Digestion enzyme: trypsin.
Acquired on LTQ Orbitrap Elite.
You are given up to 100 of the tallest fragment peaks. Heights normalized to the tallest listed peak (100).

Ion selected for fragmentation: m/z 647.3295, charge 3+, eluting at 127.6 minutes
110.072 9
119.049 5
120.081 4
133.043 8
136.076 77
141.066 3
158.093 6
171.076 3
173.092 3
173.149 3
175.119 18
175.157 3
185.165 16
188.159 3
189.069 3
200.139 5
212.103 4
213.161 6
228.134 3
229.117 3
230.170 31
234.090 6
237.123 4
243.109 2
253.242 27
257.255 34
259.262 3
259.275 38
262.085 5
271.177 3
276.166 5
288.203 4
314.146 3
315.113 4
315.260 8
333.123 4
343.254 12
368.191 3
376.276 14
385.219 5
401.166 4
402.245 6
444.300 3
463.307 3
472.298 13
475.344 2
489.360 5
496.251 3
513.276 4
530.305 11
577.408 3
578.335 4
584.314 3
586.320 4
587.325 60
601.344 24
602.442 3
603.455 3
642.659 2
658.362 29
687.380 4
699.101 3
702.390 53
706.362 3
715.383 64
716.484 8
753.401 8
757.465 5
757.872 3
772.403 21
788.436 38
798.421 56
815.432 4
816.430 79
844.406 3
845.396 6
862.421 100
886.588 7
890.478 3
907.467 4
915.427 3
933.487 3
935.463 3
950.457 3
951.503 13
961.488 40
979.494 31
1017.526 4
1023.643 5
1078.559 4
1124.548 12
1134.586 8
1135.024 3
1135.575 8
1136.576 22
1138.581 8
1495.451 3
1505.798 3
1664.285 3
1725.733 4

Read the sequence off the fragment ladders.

The precursor at m/z 647.3295, charge 3+, has a neutral mass of 1938.967 Da.

y ladder as read from the C-terminus, with water plus a proton (19.018) as the base:
y1 175.119: +156.101 = R
y2 288.203: +113.084 = L/I
y3 402.245: +114.042 = N
y4 530.305: +128.060 = Q
y5 601.344: +71.039 = A
y6 702.390: +101.046 = T
y7 862.421: +160.031 = C(+57.02)
y8 961.488: +99.067 = V
y9 1124.548: +163.060 = Y
Delta (MH+ - last y): 815.43 = an unassigned stretch

Here is the b series, read from the N-terminus and starting from a proton (1.007):
b1 343.254: +342.247 = L/I with the terminal +229.16
b2 472.298: +129.044 = E
b3 587.325: +115.027 = D
b4 658.362: +71.037 = A
b5 715.383: +57.021 = G
b6 816.430: +101.047 = T
b7 979.494: +163.064 = Y
b8 1078.559: +99.065 = V

Match: [+229.1629]-IEDAGTYVC[+57.0215]TAQNLR, calculated mass 1938.967 Da. Telling L from I takes more than these masses.

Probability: 99%
Annotated peaks: y1 +R (175.119); y2 +L (288.203); y3 +N (402.245); y4 +Q (530.305); y5 +A (601.344); y6 +T (702.390); y7 +C[+57.0215] (862.421); y8 +V (961.488); y9 +Y (1124.548); b1 +[+229.1629]-I (343.254); b2 +E (472.298); b3 +D (587.325); b4 +A (658.362); b5 +G (715.383); b6 +T (816.430); b7 +Y (979.494); b8 +V (1078.559); y1-NH3 (158.093); y2-NH3 (271.177); y3-NH3 (385.219); y4-NH3 (513.276); y5-NH3 (584.314); y7-H2O (844.406); y7-NH3 (845.396); b6-H2O (798.421); a1 (315.260); a2 (444.300); a6 (788.436); a7 (951.503); internal TA (173.092); internal NL-CO (200.139); internal NL (228.134); internal C[+57.0215]T-CO (234.090); internal QN (243.109); internal C[+57.0215]T (262.085); internal AQN (314.146); internal C[+57.0215]TA-H2O (315.113); internal C[+57.0215]TA (333.123); immonium C(cam) (133.043); immonium Y (136.076); tag ion (230.170)